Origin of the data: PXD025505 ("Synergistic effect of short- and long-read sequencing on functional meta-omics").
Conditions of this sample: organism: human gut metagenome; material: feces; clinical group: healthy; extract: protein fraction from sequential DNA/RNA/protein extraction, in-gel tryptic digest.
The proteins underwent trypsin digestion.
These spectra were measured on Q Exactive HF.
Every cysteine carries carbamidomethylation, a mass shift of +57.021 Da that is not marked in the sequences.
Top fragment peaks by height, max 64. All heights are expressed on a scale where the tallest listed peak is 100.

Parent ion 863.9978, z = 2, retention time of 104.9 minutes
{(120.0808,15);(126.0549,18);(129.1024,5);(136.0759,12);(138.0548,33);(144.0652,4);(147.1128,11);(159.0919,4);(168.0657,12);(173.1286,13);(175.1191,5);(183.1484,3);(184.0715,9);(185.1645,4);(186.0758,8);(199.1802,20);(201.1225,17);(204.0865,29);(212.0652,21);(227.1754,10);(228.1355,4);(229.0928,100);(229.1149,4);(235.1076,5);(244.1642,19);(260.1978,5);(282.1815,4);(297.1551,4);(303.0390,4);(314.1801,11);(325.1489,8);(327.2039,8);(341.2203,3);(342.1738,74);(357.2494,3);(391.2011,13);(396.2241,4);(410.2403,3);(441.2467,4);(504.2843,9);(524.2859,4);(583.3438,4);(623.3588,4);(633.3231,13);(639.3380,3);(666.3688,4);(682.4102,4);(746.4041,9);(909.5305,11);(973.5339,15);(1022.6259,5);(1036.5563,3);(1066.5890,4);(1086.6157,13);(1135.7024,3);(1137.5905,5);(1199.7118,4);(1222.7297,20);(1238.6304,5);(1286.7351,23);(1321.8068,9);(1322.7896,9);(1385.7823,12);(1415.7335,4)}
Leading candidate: NNLVSLINLLELM[Oxidation]PK (0.90)
Modifications: oxidation on M13 | Theoretical neutral mass: 1725.9699 Da | Mass error: +6.5 ppm | Bond coverage: 12 of 14 | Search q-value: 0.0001 | Neutral mass: 1725.981 Da
What each peak is:
| m/z | ion |
|---|---|
| 229.0928 | b2 |
| 342.1738 | b3 |
| 1286.7351 | y11 |
| 212.0652 | b2-NH3 |
| 199.1802 | int. LI-CO |
| 1222.7297 | y11-CH4SO |
| 244.1642 | y2 |
| 201.1225 | int. SL |
| 973.5339 | y8 |
| 391.2011 | y3 |
| 173.1286 | int. SL-CO |
| 633.3231 | y5 |
| 1086.6157 | y9 |
| 1385.7823 | y12 |
| 147.1128 | y1 |
| 909.5305 | y8-CH4SO |
| 314.1801 | a3 |
| 227.1754 | int. LI |
| 504.2843 | y4 |
| 746.4041 | y6 |
| 1321.8068 | y12-CH4SO |
| 325.1489 | b3-NH3 |
| 327.2039 | y3-CH4SO |
| 1022.6259 | y9-CH4SO |
| 129.1024 | y1-H2O |
| 682.4102 | y6-CH4SO |
| 228.1355 | int. NL |
| 1199.7118 | y10 |
| 441.2467 | b4 |
| 623.3588 | b6-H2O |
| 1135.7024 | y10-CH4SO |